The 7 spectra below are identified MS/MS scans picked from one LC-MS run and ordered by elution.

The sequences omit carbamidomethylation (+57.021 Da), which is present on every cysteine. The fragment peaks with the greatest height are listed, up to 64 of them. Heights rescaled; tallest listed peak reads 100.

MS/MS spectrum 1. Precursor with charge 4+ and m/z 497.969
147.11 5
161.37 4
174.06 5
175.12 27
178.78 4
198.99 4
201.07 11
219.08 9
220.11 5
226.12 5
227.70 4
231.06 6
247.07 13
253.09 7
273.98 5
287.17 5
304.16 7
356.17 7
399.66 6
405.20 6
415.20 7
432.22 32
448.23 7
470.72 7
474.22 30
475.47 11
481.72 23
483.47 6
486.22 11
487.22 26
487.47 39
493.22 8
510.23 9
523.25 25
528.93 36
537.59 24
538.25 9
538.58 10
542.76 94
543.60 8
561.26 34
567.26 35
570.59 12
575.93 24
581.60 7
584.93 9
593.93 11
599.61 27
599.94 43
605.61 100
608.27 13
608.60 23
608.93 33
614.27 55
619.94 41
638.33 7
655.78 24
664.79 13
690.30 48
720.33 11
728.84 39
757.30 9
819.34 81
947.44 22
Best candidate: (carb)-MDDKKEDHKEEEQER (probable)
Calculated monoisotopic mass: 1987.8541 Da; Backbone bonds with an ion: 13 of 14; Protein match: Msx2-interacting protein (SPEN, Q96T58); Residues: 1508-1522; Observed mass: 1987.847 Da; Order not fixed by the main ion series: E6-D7
What each peak is:
y1 175.12
internal DD 231.06
internal DH 253.09
y2 304.16
y3-NH3 415.20
y3 432.22
y7²⁺ 474.22
y11³⁺ 486.22
internal KEDH 510.23
y12³⁺ 528.93
y8²⁺ 542.76
y4 561.26
y13³⁺ 567.26
y14³⁺ 605.61
y10-H2O²⁺ 655.78
y10²⁺ 664.79
y5 690.30
y11-NH3²⁺ 720.33
y11²⁺ 728.84
y6 819.34
y7 947.44

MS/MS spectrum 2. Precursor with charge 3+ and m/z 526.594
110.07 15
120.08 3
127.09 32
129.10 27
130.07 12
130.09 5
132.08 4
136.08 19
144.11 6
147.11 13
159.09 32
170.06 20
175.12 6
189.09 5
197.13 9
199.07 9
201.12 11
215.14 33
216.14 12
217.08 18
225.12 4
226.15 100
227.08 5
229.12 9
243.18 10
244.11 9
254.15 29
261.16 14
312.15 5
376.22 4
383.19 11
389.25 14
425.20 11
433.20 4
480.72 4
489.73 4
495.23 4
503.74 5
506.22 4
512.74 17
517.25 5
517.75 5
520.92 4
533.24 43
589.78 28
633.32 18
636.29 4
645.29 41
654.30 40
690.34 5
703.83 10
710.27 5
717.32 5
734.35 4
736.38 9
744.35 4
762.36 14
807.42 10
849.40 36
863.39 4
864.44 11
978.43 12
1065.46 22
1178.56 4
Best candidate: (carb)-KVELSESEEDKGGK (confident)
Calculated monoisotopic mass: 1576.7580 Da; Backbone bonds with an ion: 11 of 13; Protein match: Serine/arginine repetitive matrix protein 1 (SRRM1, Q8IYB3); Residues: 459-472; Observed mass: 1576.760 Da; Order not fixed by the main ion series: E9-D10
What each peak is:
b2-H2O²⁺ 127.09
y1-H2O 129.10
y1-NH3 130.09
a1 144.11
y1 147.11
internal SE-CO 189.09
internal SE-H2O 199.07
internal LS 201.12
internal SE 217.08
internal VE 229.12
a2 243.18
b2-NH3 254.15
y3 261.16
b3-NH3 383.19
y4 389.25
y8²⁺ 425.20
y9-H2O²⁺ 480.72
y9²⁺ 489.73
precursor-NH3³⁺ 520.92
y10²⁺ 533.24
y11²⁺ 589.78
y6 633.32
y12-H2O²⁺ 645.29
y12²⁺ 654.30
y13²⁺ 703.83
y7-H2O 744.35
y7 762.36
y8 849.40
y9 978.43
y10 1065.46
y11 1178.56

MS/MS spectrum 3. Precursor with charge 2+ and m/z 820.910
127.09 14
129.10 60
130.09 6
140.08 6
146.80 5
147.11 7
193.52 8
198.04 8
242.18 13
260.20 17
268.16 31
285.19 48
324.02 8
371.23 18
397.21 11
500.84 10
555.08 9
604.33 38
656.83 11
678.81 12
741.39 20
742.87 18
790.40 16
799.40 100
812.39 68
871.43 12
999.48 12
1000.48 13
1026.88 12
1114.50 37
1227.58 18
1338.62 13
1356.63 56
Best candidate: (carb)-LKELDEEHSQELK (confident)
Calculated monoisotopic mass: 1639.8053 Da; Backbone bonds with an ion: 9 of 12; Protein match: STE20-like serine/threonine-protein kinase (SLK, Q9H2G2); Residues: 1164-1176; Observed mass: 1639.805 Da; Order not fixed by the main ion series: S9-E11
What each peak is:
a1 129.10
y1-NH3 130.09
y1 147.11
y2-H2O 242.18
y2 260.20
b2-NH3 268.16
b2 285.19
y3-H2O 371.23
b3-NH3 397.21
y5 604.33
y11²⁺ 678.81
y6 741.39
y12²⁺ 742.87
precursor-NH3²⁺ 812.39
y8 999.48
y8 M+1 1000.48
y9 1114.50
y10 1227.58
y11-H2O 1338.62
y11 1356.63

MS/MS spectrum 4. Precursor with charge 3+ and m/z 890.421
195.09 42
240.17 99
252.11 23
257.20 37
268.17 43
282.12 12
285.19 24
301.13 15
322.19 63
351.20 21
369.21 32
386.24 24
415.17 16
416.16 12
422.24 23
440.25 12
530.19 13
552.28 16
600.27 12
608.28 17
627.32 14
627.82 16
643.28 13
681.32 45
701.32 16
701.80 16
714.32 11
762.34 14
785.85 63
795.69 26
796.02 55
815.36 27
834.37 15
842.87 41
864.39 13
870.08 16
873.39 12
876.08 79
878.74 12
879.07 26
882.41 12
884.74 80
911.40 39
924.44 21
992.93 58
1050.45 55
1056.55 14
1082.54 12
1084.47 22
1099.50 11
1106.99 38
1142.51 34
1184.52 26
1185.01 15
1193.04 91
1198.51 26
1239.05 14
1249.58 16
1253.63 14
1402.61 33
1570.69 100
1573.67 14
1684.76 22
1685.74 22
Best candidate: (carb)-KLTALDYHNPAGFNCKDETEFR (confident)
Calculated monoisotopic mass: 2668.2340 Da; Backbone bonds with an ion: 15 of 21; Protein match: RNA transcription, translation and transport factor protein (RTRAF, Q9Y224); Residues: 5-26; Observed mass: 2668.241 Da; Order not fixed by the main ion series: K1-L2, P10-A11, G12-F13, K16-D17, T19-E20, F21-R22
What each peak is:
internal HN 252.11
a2 257.20
b2-NH3 268.17
b2 285.19
internal YH 301.13
y2 322.19
b3-NH3 369.21
b3 386.24
internal YHN 415.17
internal DYH 416.16
b4-NH3 440.25
y4 552.28
y5 681.32
y11²⁺ 701.80
y13²⁺ 785.85
y14²⁺ 842.87
precursor-NH3³⁺ 884.74
y15²⁺ 911.40
y7 924.44
y16²⁺ 992.93
y17²⁺ 1050.45
y8 1084.47
y18²⁺ 1106.99
y19²⁺ 1142.51
y20-NH3²⁺ 1184.52
y20²⁺ 1193.04
y9 1198.51
b21-H2O²⁺ 1239.05
y11 1402.61
y13 1570.69

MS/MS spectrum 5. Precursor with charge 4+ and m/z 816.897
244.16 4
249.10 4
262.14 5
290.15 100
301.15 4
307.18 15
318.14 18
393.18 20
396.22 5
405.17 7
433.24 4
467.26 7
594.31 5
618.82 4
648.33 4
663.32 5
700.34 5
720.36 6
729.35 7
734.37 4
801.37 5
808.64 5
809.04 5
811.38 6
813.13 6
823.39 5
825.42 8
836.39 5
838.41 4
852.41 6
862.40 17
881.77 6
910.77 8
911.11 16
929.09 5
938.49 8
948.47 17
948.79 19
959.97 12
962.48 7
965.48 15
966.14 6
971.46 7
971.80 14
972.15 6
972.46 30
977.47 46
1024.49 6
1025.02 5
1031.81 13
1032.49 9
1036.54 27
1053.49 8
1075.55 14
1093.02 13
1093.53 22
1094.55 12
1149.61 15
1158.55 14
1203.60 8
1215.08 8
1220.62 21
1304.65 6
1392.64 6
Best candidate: (carb)-KYSNSNVIMHETSQYHVQHLATFIMDK (confident)
Calculated monoisotopic mass: 3263.5492 Da; Backbone bonds with an ion: 14 of 26; Protein match: Epidermal growth factor receptor kinase substrate 8-like protein 2 (EPS8L2, Q9H6S3); Residues: 38-64; Observed mass: 3263.559 Da; Order not fixed by the main ion series: N4-V7, T12-V17, A21-I24, D26-K27
What each peak is:
y2 262.14
internal SNV 301.15
a2 307.18
b2-NH3 318.14
y3 393.18
b3-NH3 405.17
internal LATF 433.24
y7 825.42
b7 836.39
y8 938.49
y24³⁺ 948.47
y16²⁺ 959.97
y25³⁺ 977.47
y17²⁺ 1024.49
y26³⁺ 1031.81
y9 1075.55
y18²⁺ 1093.02
y18²⁺ M+1 1093.53
y19²⁺ 1158.55
y10 1203.60
y20²⁺ 1215.08

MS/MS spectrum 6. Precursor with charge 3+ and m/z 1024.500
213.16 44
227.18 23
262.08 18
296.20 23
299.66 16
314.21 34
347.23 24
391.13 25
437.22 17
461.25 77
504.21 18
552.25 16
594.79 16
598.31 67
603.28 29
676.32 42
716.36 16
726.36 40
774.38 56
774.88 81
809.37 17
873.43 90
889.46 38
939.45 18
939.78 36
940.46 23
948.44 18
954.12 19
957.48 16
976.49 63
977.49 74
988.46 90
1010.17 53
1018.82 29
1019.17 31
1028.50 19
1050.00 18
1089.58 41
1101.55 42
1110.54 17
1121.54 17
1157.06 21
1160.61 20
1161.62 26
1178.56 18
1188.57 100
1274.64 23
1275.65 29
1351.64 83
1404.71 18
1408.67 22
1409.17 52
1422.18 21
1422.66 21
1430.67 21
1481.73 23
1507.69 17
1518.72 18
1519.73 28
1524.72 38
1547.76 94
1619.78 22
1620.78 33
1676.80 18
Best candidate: VITCEIAWHNK(carb)EPVYSLDFQHGTAGR (probable)
Calculated monoisotopic mass: 3070.4719 Da; Backbone bonds with an ion: 16 of 25; Protein match: Chromatin assembly factor 1 subunit B (CHAF1B, Q13112); Residues: 3-28; Observed mass: 3070.478 Da; Order not fixed by the main ion series: V1-I2, C4-E5, A7-W8, N10-K11, P13-V14, G22-R26
What each peak is:
b2 213.16
internal TC 262.08
b3-H2O 296.20
y6²⁺ 299.66
b3 314.21
internal TCE 391.13
y8²⁺ 437.22
y5 461.25
internal ITCE 504.21
internal HNK(carb)E 552.25
y11²⁺ 594.79
y6 598.31
b5 603.28
y12²⁺ 676.32
b6 716.36
y7 726.36
y14²⁺ 774.38
y14²⁺ M+1 774.88
y8 873.43
y9 988.46
precursor-NH3³⁺ 1018.82
y18²⁺ 1050.00
y10 1101.55
b9 1110.54
y20²⁺ 1178.56
y11 1188.57
y12 1351.64
b12-NH3 1507.69
b12 1524.72
y14 1547.76
y15 1676.80

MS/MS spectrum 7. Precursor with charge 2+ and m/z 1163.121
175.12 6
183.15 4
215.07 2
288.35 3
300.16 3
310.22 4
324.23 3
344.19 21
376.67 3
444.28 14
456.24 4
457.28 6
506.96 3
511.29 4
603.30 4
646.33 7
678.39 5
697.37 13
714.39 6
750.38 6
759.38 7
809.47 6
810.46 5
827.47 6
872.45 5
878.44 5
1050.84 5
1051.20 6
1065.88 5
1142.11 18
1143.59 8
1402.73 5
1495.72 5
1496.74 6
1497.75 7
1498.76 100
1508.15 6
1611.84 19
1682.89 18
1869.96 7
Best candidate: (carb)-TAKLWALPQCQLLGVFSGHR (probable)
Calculated monoisotopic mass: 2324.2212 Da; Backbone bonds with an ion: 9 of 19; Protein match: Transducin beta-like protein 3 (TBL3, Q12788); Residues: 502-521; Observed mass: 2324.227 Da; Order not fixed by the main ion series: T1-K3, P8-L13, G14-V15, S17-H19
What each peak is:
y1 175.12
b3 344.19
y4 456.24
b4 457.28
y5 603.30
b6-NH3 697.37
b6 714.39
y7 759.38
b7-H2O 809.47
b7-NH3 810.46
b7 827.47
y13 1498.76
y14 1611.84
y15 1682.89

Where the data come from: Sampled organism(s): Homo sapiens. Sample conditions: strain: LoVo. The digesting enzyme was trypsin. Fragmentation type: HCD.